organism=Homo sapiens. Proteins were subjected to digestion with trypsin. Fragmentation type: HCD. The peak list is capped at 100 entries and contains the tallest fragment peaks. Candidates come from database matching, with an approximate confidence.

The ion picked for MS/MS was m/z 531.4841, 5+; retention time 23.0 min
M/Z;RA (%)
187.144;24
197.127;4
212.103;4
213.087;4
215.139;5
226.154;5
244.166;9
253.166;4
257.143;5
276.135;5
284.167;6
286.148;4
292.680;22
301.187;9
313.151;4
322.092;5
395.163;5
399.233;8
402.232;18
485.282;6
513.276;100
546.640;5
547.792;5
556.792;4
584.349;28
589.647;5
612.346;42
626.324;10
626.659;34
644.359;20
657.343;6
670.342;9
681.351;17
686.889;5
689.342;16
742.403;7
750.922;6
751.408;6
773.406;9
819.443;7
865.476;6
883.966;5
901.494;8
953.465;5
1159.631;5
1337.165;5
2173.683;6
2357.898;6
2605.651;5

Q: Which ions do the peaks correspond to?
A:
- y_2, 244.166
- y_3, 301.187
- y_4, 402.232
- y_6, 644.359
- y_7, 773.406
- y_8, 901.494
- y_12(2+), 686.889
- y_13(2+), 750.922
- y_14(2+), 819.443
- y_14(3+), 546.640
- y_15(2+), 883.966
- y_15(3+), 589.647
- y_17(3+), 681.351
- b_3, 399.233
- b_4, 513.276
- b_4(2+), 257.143
- b_5, 612.346
- b_18(3+), 751.408
- y_2-H2O, 226.154
- y_13-NH3(2+), 742.403
- b_2-NH3, 253.166
- a_4, 485.282
- a_5, 584.349
- TL-CO internal, 187.144
- TL-H2O internal, 197.127
- TL internal, 215.139
- FQ internal, 276.135

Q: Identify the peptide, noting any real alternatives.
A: LRENVFQEHQTLKEKELETGPK
Posterior probability: 99%